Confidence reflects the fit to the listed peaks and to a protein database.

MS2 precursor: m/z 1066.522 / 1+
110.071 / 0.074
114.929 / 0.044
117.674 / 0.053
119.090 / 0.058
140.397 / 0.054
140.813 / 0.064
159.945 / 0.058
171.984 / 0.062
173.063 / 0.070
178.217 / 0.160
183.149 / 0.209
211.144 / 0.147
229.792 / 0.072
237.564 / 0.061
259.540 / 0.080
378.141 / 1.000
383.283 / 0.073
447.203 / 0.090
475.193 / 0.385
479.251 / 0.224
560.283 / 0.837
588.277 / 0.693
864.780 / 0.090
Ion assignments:
H immonium	110.071
PI-28 internal	183.149
PI internal	211.144
b3	378.141
b4	475.193
y4	479.251
a5	560.283
b5	588.277
Sequence: (pyro)-QEHPIPLSY (fairly confident, 90%)
Mods: cyclisation to pyroglutamate on the N-terminus; Chemical formula: C50H71N11O15; Calculated monoisotopic mass: 1065.5131 Da; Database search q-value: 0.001; Precursor neutral mass: 1065.515 Da; Stretches of unproven order: Q1-H3, P6-Y9

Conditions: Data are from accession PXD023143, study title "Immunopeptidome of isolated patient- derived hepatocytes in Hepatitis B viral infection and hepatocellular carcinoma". Organism of origin: Homo sapiens. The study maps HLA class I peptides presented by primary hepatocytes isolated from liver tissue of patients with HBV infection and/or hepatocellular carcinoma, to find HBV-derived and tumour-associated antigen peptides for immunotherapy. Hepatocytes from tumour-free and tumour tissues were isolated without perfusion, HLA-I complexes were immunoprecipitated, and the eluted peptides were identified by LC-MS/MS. Sample conditions: extract: HLA-I bound peptides (immunoprecipitation). These peptides were analyzed without prior protease digestion. Acquisition details: instrument Orbitrap Fusion Lumos, fragmentation HCD.